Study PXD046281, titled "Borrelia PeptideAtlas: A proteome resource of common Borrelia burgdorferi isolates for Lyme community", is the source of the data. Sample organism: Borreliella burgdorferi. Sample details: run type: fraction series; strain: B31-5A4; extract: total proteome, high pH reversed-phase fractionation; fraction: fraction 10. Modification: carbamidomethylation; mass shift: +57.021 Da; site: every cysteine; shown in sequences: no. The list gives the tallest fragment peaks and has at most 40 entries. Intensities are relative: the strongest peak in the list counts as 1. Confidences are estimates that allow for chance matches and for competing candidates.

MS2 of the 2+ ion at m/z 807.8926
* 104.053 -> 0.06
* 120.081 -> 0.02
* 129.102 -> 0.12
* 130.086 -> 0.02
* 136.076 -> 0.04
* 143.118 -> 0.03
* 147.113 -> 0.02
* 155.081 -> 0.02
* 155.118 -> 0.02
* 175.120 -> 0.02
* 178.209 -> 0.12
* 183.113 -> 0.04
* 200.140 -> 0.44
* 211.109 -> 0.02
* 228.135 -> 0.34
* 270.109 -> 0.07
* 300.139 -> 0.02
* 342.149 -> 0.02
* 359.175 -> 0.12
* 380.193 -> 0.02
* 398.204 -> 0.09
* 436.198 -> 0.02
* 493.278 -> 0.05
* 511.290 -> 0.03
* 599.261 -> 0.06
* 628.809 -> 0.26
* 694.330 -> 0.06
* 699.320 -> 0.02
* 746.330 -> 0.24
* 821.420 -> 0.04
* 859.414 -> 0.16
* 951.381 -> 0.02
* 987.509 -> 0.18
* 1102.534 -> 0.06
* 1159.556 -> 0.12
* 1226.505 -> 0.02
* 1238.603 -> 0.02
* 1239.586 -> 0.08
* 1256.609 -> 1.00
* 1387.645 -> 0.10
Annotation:
- immonium M, 104.053
- immonium F, 120.081
- immonium Y, 136.076
- internal-PG, 155.081
- y1, 175.120
- a2, 200.140
- b2-NH3, 211.109
- b2, 228.135
- internal-PGD, 270.109
- b3-NH3, 342.149
- b3, 359.175
- internal-PGDK, 398.204
- y3, 436.198
- internal-PGDKI, 511.290
- y4, 599.261
- y10^2+, 628.809
- y11^2+, 694.330
- y5, 746.330
- y6, 859.414
- y7, 987.509
- y8, 1102.534
- y9, 1159.556
- y10-H2O, 1238.603
- y10-NH3, 1239.586
- y10, 1256.609
- y11, 1387.645
Candidates:
#1 NLMPGDKIFYTCR (99%)
Elemental formula: C71H111N19O20S2 | Theoretical neutral mass: 1613.7694 Da | Bonds covered: 10 of 12